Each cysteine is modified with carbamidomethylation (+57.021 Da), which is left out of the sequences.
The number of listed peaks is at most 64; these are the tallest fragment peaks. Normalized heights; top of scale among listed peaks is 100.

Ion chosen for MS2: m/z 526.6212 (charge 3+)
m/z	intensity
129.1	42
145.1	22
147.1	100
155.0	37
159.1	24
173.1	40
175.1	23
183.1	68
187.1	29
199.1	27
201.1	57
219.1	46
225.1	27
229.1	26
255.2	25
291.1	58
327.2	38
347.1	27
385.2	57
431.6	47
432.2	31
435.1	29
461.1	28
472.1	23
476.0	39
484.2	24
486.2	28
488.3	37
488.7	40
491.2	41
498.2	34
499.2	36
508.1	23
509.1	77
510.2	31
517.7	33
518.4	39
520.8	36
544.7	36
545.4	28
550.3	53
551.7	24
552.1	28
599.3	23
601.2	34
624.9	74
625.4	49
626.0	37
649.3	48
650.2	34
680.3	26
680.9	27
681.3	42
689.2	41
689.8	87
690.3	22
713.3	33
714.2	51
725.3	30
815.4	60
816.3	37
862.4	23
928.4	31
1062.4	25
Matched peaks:
173.1	a2
175.1	y1
201.1	b2
385.2	y3
431.6	y8^2
472.1	b4-H2O
484.2	b9^2
488.7	y9^2
498.2	y4
520.8	parent-H2O^3
544.7	y10^2
624.9	y11^2
689.8	y12^2
725.3	y7 or y13^2
862.4	y8
1062.4	b10-H2O
Interpretation: EAECILHGGLLPLR, confident
Modifications: only the fixed ones
Intensity explained: 27%
Bond coverage: 9 of 13
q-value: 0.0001
Taxon: Mus musculus
Precursor neutral mass: 1576.842 Da

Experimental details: Sample source (organism): Mus musculus. Peptides were produced with trypsin as the protease. Data were collected with HCD fragmentation on Orbitrap Fusion Lumos. MS2 resolution: low (0.5 m/z tolerance).